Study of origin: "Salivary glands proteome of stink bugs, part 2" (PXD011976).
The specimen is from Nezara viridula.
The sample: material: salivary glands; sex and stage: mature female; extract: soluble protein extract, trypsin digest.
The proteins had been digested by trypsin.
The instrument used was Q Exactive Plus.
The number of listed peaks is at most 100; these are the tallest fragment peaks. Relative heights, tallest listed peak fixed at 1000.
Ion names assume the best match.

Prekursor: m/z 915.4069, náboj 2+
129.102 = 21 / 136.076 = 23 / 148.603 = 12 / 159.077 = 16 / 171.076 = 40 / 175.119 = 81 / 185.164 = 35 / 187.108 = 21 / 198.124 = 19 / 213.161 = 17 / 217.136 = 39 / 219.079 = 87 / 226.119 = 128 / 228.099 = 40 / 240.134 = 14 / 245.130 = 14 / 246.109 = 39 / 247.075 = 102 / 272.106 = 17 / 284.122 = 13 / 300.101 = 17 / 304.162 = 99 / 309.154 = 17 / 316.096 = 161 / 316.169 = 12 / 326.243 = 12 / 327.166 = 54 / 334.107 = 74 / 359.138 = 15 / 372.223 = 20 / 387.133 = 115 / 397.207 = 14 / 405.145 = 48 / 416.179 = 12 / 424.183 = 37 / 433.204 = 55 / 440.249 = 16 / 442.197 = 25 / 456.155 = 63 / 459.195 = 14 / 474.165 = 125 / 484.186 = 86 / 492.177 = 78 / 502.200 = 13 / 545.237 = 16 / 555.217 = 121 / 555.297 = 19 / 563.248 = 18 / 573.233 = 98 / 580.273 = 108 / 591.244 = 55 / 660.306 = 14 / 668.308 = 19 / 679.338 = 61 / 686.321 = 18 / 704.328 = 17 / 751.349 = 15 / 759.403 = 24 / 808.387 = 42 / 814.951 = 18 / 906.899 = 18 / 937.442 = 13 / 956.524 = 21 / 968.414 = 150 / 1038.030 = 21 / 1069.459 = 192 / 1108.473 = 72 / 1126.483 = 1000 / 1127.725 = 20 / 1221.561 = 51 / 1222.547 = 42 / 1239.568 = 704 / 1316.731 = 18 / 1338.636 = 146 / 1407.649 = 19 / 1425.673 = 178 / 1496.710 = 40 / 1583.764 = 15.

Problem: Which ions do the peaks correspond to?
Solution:
mz,ion
159.077,SA internal
175.119,y1
185.164,VL-28 internal
187.108,SV internal
213.161,VL internal
219.079,a2
228.099,SAS-18 internal
246.109,SAS internal
247.075,b2
304.162,y2
316.096,b3-18
334.107,b3
387.133,b4-18
405.145,b4
416.179,y3-17
433.204,y3
474.165,b5-18
492.177,b5
563.248,y4-17
573.233,b6-18
580.273,y4
591.244,b6
679.338,y5
686.321,b7-18
704.328,b7
808.387,y6
906.899,precursor-17^2
968.414,y7
1069.459,y8
1108.473,y9-18
1126.483,y9
1221.561,y10-18
1222.547,y10-17
1239.568,y10
1338.636,y11
1407.649,y12-18
1425.673,y12
1496.710,y13

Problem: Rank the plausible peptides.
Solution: DMSASVLGTC[Carbamidomethyl]EVFEER
Chance of being right: 0.99

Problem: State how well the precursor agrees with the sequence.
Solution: Calc. m/z 915.4059, error +1.1 ppm.